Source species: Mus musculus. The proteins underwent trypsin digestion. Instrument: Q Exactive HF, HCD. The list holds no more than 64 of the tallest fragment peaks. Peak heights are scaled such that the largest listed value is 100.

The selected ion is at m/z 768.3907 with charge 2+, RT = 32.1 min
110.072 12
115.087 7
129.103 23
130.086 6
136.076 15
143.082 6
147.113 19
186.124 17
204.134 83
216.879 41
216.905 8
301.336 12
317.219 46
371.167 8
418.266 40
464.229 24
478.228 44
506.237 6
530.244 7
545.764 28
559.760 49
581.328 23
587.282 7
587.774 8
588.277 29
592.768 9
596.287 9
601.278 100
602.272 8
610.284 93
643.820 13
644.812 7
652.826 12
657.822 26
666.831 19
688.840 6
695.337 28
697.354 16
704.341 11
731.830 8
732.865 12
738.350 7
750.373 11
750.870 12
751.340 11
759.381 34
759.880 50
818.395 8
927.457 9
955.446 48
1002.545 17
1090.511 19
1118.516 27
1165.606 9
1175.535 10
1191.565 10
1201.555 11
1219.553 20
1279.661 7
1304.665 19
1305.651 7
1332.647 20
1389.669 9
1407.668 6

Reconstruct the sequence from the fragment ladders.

For the precursor at m/z 768.3907 in charge state 2+, the neutral mass is 1534.767 Da.

From a start of water plus a proton (19.018), the y ions read from the C-terminal end:
y1 147.113: +128.095 = K
y2 204.134: +57.021 = G
y3 317.219: +113.085 = L/I
y4 418.266: +101.047 = T
y5 581.328: +163.062 = Y
y ion 1002.545: +421.217 = a gap, left open
y ion 1165.606: +163.061 = Y
y ion 1279.661: +114.055 = N
Intact peptide (MH+) less the final y ion: 256.11 = possibly Q + Q

Starting from a proton (1.007), the b series reads from the N-terminus:
b2 143.082: +142.075 = possibly A + A
b4 371.167: +228.085 = a gap, perhaps M + P, or N + N
b ion 818.395: +447.228 = a gap, left open
b ion 955.446: +137.051 = H
b ion 1118.516: +163.070 = Y
b ion 1219.553: +101.037 = T
b ion 1332.647: +113.094 = L/I
b ion 1389.669: +57.022 = G
Subtracting water and the last b ion from MH+: 128.09 = K

Between the cleavages of b 143.082 and y 1279.661, by the precursor mass: 114.04 = N
Between the cleavages of b 818.395 and y 1002.545, by the precursor mass: 284.16 = a gap, perhaps Q + R

These steps get as far as {142.075}NNY{284.16}HYTLGK, leaving the gaps open. L is written for L/I.

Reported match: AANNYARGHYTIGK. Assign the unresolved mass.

AA accounts for the 142.075 gap (calc. 142.074).
ARG accounts for the 284.16 gap (calc. 284.160).
The whole peptide comes to 1534.764 Da, against 1534.767 measured.

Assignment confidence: 0.99
Matched peaks:
147.113	y1
204.134	y2
317.219	y3
418.266	y4
581.328	y5
1002.545	y9
1165.606	y10
1279.661	y11
697.354	y12(2+)
732.865	y13(2+)
143.082	b2
371.167	b4
818.395	b8
955.446	b9
478.228	b9(2+)
1118.516	b10
559.760	b10(2+)
1219.553	b11
610.284	b11(2+)
1332.647	b12
666.831	b12(2+)
1389.669	b13
695.337	b13(2+)
129.103	y1-H2O
130.086	y1-NH3
186.124	y2-H2O
688.840	y12-NH3(2+)
1201.555	b11-H2O
601.278	b11-H2O(2+)
657.822	b12-H2O(2+)
115.087	a2
927.457	a9
1090.511	a10
1191.565	a11
759.381	prec-H2O(2+)
759.880	prec-NH3(2+)
110.072	imm. H
136.076	imm. Y